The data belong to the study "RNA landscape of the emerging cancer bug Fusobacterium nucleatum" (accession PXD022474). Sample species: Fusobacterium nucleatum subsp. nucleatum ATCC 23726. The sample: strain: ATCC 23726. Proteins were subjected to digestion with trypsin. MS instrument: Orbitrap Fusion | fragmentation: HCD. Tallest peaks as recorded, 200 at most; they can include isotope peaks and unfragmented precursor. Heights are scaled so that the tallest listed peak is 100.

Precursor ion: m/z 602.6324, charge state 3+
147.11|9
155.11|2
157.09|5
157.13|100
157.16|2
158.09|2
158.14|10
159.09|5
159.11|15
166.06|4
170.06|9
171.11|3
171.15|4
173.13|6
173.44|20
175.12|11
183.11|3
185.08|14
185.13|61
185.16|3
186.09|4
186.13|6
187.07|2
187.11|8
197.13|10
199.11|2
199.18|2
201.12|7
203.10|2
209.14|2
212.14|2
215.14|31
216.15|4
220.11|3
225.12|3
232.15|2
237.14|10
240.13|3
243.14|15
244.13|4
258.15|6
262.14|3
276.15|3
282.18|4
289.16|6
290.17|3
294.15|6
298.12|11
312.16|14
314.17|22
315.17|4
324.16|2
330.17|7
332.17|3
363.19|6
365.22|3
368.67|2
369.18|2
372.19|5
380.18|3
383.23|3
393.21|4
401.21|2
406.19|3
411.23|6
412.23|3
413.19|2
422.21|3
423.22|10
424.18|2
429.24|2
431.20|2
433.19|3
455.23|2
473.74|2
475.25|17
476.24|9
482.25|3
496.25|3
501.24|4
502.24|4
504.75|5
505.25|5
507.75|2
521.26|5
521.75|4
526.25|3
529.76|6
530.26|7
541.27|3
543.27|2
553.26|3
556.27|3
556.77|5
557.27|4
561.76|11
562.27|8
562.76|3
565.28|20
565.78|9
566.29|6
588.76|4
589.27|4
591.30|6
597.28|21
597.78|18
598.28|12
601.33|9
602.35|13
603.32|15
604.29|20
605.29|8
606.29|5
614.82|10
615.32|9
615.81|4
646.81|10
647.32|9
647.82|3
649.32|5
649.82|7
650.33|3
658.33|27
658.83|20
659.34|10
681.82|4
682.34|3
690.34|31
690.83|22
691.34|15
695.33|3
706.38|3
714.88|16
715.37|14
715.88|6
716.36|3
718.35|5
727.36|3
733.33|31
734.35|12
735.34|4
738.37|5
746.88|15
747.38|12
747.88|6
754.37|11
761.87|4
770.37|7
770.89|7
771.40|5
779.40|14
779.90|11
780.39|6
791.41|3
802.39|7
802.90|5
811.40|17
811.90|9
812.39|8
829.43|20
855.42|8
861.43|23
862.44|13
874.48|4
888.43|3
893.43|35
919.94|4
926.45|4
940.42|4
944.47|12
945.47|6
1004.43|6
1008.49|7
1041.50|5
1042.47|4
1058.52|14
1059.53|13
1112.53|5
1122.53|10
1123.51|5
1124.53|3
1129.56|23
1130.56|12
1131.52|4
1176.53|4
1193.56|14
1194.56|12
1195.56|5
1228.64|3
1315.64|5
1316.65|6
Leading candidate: ALEISVANM(ox)KEEWNR
Assignment confidence: 99%
Modifications: oxidation on M9
Chemical formula: C77H124N22O26S
Share of listed intensity explained: 55%
Backbone bonds with an ion: 13 of 14
Measured neutral mass: 1804.875 Da
Fragment assignments: a2 = 157.13; y1-NH3 = 158.09; a2 M+1 = 158.14; Imm-W = 159.09; y1 = 175.12; b2 = 185.13; b2 M+1 = 186.13; internal SVA-H2O = 240.13; internal SVA = 258.15; y2 = 289.16; y2 M+1 = 290.17; internal EIS-H2O = 312.16; b3 = 314.17; internal EIS = 330.17; y6-H2O++ = 422.21; internal EISV = 429.24; y3 = 475.25; y3 M+1 = 476.24; y7++ = 504.75; y7++ M+1 = 505.25; y8-CH4SO++ = 529.76; y8-CH4SO++ M+1 = 530.26; y13+++ = 541.27; y8-NH3++ = 553.26; y8++ = 561.76; y8++ M+1 = 562.27; y9-CH4SO++ = 565.28; y9-CH4SO++ M+1 = 565.78; y9-NH3++ = 588.76; y9++ = 597.28; y9++ M+1 = 597.78; y4 = 604.29; y10-CH4SO++ = 614.82; y10-CH4SO++ M+1 = 615.32; y10-CH4SO++ M+2 = 615.81; y10++ = 646.81; y10++ M+1 = 647.32; y10++ M+2 = 647.82; y11-CH4SO++ = 658.33; y11-CH4SO++ M+1 = 658.83; y11-CH4SO++ M+2 = 659.34; y11-NH3++ = 681.82; y11++ = 690.34; y11++ M+1 = 690.83; y11++ M+2 = 691.34; y12-CH4SO++ = 714.88; y5 = 733.33; y12-NH3++ = 738.37; y12++ = 746.88; y12++ M+1 = 747.38; y13-CH4SO++ = 779.40; y13-CH4SO++ M+1 = 779.90; y13-H2O++ = 802.39; y13++ = 811.40; y6 = 861.43; y6 M+1 = 862.44; y7-CH4SO = 944.47; y7-CH4SO M+1 = 945.47; y8-CH4SO = 1058.52; y8-CH4SO M+1 = 1059.53; y8 = 1122.53; y9-CH4SO = 1129.56; y9-CH4SO M+1 = 1130.56; y9-NH3 = 1176.53; y9 = 1193.56; y9 M+1 = 1194.56; y9 M+2 = 1195.56